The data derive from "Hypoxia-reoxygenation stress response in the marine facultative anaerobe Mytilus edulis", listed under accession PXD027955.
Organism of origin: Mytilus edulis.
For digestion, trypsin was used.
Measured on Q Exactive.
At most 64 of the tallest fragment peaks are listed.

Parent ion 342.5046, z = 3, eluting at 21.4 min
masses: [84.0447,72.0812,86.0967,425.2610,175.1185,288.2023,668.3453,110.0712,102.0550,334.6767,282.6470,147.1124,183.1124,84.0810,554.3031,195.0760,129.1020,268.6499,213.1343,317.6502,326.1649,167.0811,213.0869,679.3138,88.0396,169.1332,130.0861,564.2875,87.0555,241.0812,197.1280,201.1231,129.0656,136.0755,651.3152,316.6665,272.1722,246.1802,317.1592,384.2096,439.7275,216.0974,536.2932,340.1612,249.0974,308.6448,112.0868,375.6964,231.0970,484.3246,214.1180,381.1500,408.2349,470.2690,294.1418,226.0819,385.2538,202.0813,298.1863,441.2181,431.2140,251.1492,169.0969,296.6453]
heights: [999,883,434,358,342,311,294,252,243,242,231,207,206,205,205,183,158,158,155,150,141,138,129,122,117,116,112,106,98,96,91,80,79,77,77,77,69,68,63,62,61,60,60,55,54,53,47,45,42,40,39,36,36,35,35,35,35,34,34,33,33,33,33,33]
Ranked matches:
- EEVNEHLR, near certain, 99%
Theoretical neutral mass: 1024.4938 Da
Bond coverage: 6 of 7
Protein: PIK3R1_2_3 (MEDL_24458, A0A8S3S046)
Protein positions: 2297-2304
Protein's organism: Mytilus edulis
Peak assignments:
y1: 175.1185
y2: 288.2023
y3: 425.2610
y3 2+: 213.1343
y4: 554.3031
y5: 668.3453
y5 2+: 334.6767
y6 2+: 384.2096
y3-NH3: 408.2349
y4-H2O: 536.2932
y4-H2O 2+: 268.6499
y5-NH3: 651.3152
y5-NH3 2+: 326.1649
y6-NH3 2+: 375.6964
y7-H2O 2+: 439.7275
b2-H2O: 241.0812
a1: 102.0550
a2: 231.0970
int. VN: 214.1180
int. HL: 251.1492
int. NEH: 381.1500
immonium V: 72.0812
immonium E-H2O: 84.0447
immonium L/I: 86.0967
immonium N: 87.0555
immonium H: 110.0712
immonium R-NH3: 112.0868